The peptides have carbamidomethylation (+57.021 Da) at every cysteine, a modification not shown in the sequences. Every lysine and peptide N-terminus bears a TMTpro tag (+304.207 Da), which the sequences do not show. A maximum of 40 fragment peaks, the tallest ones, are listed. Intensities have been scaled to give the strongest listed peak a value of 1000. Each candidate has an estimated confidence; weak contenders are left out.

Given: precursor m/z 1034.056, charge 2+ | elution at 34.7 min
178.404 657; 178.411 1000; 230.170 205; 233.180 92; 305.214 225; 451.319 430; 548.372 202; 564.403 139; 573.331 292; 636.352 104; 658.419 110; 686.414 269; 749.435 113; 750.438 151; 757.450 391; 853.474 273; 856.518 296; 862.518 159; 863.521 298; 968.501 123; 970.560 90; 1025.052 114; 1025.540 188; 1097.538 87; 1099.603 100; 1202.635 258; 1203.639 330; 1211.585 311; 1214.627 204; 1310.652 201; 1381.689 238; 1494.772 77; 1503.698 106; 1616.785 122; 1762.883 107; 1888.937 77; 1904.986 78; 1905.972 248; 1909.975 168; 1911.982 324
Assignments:
451.32 → y(1)
564.40 → y(2)
853.47 → y(4)
968.50 → y(5)
1097.54 → y(6)
1211.59 → y(7)
1310.65 → y(8)
1381.69 → y(9)
1494.77 → y(10)
573.33 → b(3)
686.41 → b(4)
757.45 → b(5)
856.52 → b(6)
970.56 → b(7)
1099.60 → b(8)
1214.63 → b(9)
1503.70 → b(11)
1616.79 → b(12)
658.42 → a(4)
1025.05 → precursor-H2O²⁺
1025.54 → precursor-NH3²⁺
305.21 → intact tag
Call: PGNLAVNEDCELK
Probability correct: 99%
Modified residues: only the fixed ones
Elemental formula: C76[13C]14H149N19[15N]4O29S
Cleavages seen: 9 of 12
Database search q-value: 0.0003
Precursor neutral mass: 2066.097 Da

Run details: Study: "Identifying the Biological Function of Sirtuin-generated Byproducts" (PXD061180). The sample is from Homo sapiens. Sample details: strain: HCT116; material: cell lysate; extract: soluble fraction after 48-58 °C heat gradient; multiplexed treatments: water control, O-acetyl-ADP-ribose, ADP-ribose, nicotinamide, NAD, AMP (1 mM each). enzyme=trypsin. Spectra from Orbitrap Fusion Lumos, fragmentation method HCD.